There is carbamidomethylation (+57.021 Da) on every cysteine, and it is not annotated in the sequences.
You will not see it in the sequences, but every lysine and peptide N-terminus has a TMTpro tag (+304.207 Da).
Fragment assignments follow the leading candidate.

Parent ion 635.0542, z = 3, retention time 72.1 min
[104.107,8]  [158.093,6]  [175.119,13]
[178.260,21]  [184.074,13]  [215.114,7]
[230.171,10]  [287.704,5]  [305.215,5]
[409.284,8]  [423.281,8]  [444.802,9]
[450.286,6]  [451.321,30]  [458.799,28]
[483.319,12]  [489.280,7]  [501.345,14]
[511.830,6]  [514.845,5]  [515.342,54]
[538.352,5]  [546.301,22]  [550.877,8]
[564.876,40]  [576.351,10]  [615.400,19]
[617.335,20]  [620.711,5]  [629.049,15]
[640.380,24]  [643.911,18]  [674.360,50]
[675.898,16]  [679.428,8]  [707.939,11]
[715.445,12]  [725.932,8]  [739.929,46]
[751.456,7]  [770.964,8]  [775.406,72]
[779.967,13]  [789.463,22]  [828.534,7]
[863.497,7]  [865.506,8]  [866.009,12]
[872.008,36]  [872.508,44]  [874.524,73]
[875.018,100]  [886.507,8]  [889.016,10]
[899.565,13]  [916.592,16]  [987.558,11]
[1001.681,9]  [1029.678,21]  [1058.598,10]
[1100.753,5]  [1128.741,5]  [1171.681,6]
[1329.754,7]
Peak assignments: 158.093 y1-17, 175.119 y1, 215.114 y2-17, 287.704 b2(2+), 305.215 intact tag, 423.281 b5(2+), 450.286 b6-17(2+), 458.799 b6(2+), 489.280 y5, 515.342 b7(2+), 546.301 y6, 564.876 b8(2+), 615.400 b9(2+), 617.335 y7, 629.049 parent-18(3+), 643.911 b10(2+), 674.360 y8, 679.428 b11(2+), 707.939 b12(2+), 715.445 b4-17, 751.456 b13(2+), 770.964 b14-18(2+), 775.406 y9, 779.967 b14(2+), 828.534 b5-17, 899.565 b6-17, 916.592 b6, 987.558 y11, 1001.681 a7, 1029.678 b7, 1058.598 y12, 1100.753 a8, 1128.741 b8, 1171.681 y13, 1329.754 y15
Possible peptides:
#1 LRSALALVTGAGSGIGR, confident
Modified residues: only the fixed ones
Elemental formula: C76[13C]7H148N24[15N]2O24
Calculated monoisotopic mass: 1902.1335 Da
Matched intensity: 49%
Bond coverage: 13 of 16
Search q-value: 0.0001
Observed mass: 1902.141 Da
Order not shown by the fragments: L1-R2, S3-A4, I15-G16

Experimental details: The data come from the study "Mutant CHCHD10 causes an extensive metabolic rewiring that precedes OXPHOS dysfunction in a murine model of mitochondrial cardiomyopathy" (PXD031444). In terms of species, the sample is from Mus musculus. Sample conditions: material: heart. Protease: trypsin. Tandem mass spectra were obtained on Orbitrap Fusion Lumos by means of HCD fragmentation.